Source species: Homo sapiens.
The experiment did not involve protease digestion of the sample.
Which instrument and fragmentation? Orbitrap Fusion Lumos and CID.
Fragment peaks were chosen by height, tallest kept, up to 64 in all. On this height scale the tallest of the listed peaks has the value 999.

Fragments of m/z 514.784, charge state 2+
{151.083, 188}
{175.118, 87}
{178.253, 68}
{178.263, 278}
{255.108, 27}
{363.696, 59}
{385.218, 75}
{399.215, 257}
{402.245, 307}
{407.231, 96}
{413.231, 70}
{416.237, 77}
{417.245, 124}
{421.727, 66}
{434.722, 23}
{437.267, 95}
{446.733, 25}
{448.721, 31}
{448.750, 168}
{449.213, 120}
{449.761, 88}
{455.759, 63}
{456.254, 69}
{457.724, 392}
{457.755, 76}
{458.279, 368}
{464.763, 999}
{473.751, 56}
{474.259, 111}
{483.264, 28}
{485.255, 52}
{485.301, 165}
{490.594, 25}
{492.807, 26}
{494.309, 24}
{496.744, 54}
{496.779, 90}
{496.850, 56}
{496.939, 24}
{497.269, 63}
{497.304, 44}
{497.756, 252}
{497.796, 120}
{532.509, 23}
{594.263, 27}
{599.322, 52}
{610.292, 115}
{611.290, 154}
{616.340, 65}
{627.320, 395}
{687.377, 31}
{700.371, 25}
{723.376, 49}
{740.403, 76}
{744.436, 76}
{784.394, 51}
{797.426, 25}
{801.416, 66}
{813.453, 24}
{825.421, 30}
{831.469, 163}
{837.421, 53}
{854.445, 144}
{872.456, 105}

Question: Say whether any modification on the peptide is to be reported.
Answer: No, there is none to report.

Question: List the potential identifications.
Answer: RANGVEINR (confidence 99%)

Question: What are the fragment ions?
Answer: y1 175.12; y3-NH3 385.22; y3 402.25; a6 599.32; b6-NH3 610.29; b6 627.32; y6 687.38; b7-NH3 723.38; b7 740.40; y7-NH3 784.39; y7 801.42; b8-NH3 837.42; b8 854.45; y8 872.46

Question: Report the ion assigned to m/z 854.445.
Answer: It is b8 at m/z 854.445: the first 8 residues (RANGVEIN), charge 1+.

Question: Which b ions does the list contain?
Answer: b6, b7 and b8.

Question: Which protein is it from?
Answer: Pre-mRNA-processing factor 6 (PRPF6, O94906), residues 495 to 503.

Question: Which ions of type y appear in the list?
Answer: y1, y3, y6, y7 and y8.